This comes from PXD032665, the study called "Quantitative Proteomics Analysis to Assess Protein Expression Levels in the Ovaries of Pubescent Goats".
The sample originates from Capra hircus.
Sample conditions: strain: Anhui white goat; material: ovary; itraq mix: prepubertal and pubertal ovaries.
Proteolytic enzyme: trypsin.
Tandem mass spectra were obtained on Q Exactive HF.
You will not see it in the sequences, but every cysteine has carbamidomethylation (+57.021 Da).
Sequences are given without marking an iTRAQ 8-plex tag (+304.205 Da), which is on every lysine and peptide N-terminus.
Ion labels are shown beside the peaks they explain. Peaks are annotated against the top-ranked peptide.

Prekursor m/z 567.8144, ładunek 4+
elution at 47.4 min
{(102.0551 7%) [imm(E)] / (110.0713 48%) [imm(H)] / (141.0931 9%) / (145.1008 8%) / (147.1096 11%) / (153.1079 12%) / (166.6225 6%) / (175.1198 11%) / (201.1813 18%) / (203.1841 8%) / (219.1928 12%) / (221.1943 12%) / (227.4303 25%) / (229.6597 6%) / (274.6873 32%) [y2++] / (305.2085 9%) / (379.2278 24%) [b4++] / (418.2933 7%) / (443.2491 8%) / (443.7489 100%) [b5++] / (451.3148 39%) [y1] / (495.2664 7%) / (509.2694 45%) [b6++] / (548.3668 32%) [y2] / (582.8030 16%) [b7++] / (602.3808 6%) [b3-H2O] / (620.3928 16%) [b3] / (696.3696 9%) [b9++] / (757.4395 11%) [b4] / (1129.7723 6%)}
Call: TTIHEMFLNTLDPK [99%]
Modifications: only the fixed ones | Formula: C88[13C]14H166N24[15N]2O29S | Theoretical neutral mass: 2267.2445 Da | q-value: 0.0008 | Source protein: Acyl-CoA thioesterase 9 (ACOT9, A0A452FW63) | Location: 261-274 | Residues whose order the peaks leave open: T1-I3, L8-N9, T10-D12